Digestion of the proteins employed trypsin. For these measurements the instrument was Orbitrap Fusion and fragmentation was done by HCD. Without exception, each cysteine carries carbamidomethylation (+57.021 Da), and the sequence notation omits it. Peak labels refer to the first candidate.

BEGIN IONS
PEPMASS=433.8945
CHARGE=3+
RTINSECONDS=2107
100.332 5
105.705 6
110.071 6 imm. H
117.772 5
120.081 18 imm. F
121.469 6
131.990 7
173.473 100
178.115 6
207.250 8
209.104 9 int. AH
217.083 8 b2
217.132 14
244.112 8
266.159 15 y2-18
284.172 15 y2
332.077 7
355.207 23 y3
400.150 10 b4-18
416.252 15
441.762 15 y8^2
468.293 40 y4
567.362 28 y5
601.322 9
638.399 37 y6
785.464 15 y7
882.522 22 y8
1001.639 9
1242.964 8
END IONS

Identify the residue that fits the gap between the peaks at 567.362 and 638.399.
The two peaks differ by 71.037; this matches alanine (A), residue mass 71.037.

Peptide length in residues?
Peptide length = 12 residues.

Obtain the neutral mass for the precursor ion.
1298.662 Da, calculated as (m/z − 1.00728) × 3.

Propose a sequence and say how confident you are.
TDNSPFAVIAHK
Estimated confidence: 0.99